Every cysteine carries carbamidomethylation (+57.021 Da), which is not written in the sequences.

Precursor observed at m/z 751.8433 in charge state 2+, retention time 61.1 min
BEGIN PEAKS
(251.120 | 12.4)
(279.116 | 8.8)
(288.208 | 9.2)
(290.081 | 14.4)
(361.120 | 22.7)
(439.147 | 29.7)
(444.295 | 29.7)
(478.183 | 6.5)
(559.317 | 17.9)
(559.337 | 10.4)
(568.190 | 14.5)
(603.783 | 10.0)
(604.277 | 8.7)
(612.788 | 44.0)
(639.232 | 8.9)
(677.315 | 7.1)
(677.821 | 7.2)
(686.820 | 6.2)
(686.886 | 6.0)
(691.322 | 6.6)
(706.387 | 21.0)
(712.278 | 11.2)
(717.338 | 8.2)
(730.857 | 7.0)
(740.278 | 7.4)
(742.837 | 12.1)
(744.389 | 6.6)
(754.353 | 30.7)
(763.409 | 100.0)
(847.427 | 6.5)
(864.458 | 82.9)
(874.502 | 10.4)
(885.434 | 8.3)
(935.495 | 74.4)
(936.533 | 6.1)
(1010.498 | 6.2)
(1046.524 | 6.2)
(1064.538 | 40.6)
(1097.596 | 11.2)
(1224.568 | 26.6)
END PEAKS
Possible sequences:
1) MFCEATGFDGVIR: 0.99
Mods: only the fixed ones | Calculated mass: 1501.6694 Da | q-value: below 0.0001 | Neutral mass: 1501.672 Da
Peak identities: 251.120 [a2+]; 279.116 [b2+]; 290.081 [int CE]; 361.120 [int CEA]; 439.147 [b3+]; 444.295 [y4+]; 559.317 [y5+]; 568.190 [b4+]; 603.783 [y11-H2O++]; 604.277 [y11-NH3++]; 612.788 [y11++]; 639.232 [b5+]; 677.315 [y12-H2O++]; 677.821 [y12-H2O++ iso1]; 706.387 [y6+]; 712.278 [a6+]; 740.278 [b6+]; 742.837 [precursor-H2O++]; 763.409 [y7+]; 847.427 [y8-NH3+]; 864.458 [y8+]; 935.495 [y9+]; 1046.524 [y10-H2O+]; 1064.538 [y10+]; 1224.568 [y11+]

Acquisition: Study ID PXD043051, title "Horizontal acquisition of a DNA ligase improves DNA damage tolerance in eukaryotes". The sample comes from Adineta vaga. Recorded for this sample: material: whole animal soluble protein extract. Protease: trypsin. The instrument used was timsTOF Pro.